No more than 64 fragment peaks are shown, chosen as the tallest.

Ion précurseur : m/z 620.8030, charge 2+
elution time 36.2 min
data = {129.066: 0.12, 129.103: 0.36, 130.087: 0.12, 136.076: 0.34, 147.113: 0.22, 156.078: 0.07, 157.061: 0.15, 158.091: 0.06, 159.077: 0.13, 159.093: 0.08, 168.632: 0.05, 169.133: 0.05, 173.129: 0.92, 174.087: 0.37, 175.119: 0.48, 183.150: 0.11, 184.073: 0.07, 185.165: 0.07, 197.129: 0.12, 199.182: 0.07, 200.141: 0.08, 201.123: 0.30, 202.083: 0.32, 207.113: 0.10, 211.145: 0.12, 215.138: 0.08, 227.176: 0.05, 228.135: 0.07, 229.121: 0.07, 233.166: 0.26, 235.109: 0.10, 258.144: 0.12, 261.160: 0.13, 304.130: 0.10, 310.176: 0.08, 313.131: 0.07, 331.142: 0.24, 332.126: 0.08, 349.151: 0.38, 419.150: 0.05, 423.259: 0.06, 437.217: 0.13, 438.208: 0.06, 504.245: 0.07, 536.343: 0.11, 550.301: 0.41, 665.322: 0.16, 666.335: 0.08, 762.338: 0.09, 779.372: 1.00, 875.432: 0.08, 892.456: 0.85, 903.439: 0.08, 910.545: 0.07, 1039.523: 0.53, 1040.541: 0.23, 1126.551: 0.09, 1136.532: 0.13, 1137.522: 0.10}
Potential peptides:
1. NSFINDIFDR, probability 0.99
PTMs: none
Elemental formula: C55H81N15O18
Monoisotopic mass: 1239.5884 Da
Mass error: +2.5 ppm
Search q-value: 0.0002
Observed mass: 1239.591 Da
Termini: one end was not made by the enzyme
Residues the ladder does not order: F8-D9
Annotation: 158.09 = y(1)-NH3, 174.09 = a(2), 175.12 = y(1), 184.07 = b(2)-H2O, 200.14 = internal IN-CO, 202.08 = b(2), 207.11 = internal SF-CO, 228.14 = internal IN, 233.17 = internal FI-CO, 235.11 = internal SF, 261.16 = internal FI, 331.14 = b(3)-H2O, 332.13 = b(3)-NH3, 349.15 = b(3), 437.22 = y(3), 550.30 = y(4), 665.32 = y(5), 762.34 = y(6)-NH3, 779.37 = y(6), 875.43 = y(7)-NH3, 892.46 = y(7), 1039.52 = y(8), 1126.55 = y(9)

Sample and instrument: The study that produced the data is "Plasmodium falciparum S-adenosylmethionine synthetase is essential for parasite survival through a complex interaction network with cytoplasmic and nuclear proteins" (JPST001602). Experimental condition: organism: Plasmodium falciparum; strain: NF54; extract: streptavidin pull-down of biotinylated proteins; method: nanoLC-MS/MS Orbitrap Exploris 480 DDA positive mode. Enzyme used for proteolysis: trypsin. Fragmentation technique: HCD.